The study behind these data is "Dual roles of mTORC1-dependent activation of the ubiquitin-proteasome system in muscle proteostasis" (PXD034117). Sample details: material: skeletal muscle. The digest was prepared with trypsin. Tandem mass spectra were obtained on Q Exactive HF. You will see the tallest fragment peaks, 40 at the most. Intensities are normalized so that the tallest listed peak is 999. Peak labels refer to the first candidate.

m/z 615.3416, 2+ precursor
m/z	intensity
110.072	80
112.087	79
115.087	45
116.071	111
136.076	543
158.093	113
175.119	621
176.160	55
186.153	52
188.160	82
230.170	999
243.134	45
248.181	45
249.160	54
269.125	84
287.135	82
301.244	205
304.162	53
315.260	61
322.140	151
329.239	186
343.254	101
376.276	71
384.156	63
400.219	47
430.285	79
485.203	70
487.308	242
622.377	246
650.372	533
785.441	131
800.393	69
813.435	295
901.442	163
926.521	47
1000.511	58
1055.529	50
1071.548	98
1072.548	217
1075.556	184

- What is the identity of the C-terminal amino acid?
  The residue is arginine (R).

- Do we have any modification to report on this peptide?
  Yes. To be listed: a TMT 6/10/11-plex tag on the N-terminus.

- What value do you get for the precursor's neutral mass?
  From (m/z − 1.00728) × 2 we get 1228.669 Da.

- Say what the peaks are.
  R-NH3 immonium = 112.087; Y immonium = 136.076; y1-NH3+ = 158.093; y1+ = 175.119; tag ion = 230.170; int IE = 243.134; y2-NH3+ = 287.135; a1+ = 301.244; y2+ = 304.162; int TGY = 322.140; b1+ = 329.239; int GYY = 384.156; y3-NH3+ = 400.219; b2+ = 430.285; int TGYY = 485.203; b3+ = 487.308; a4+ = 622.377; b4+ = 650.372; a5+ = 785.441; y6+ = 800.393; b5+ = 813.435; y7+ = 901.442; b6+ = 926.521

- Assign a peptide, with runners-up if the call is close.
  1. [TMT6plex]-VTGYYIER, confident, 99%

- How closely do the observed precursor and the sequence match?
  Theoretical m/z 615.3400; mass error +2.6 ppm.

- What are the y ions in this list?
  y1, y2, y6 and y7.

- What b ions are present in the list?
  b1, b2, b3, b4, b5 and b6.

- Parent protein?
  Titin (Ttn, A2ASS6), residues 32150 to 32157.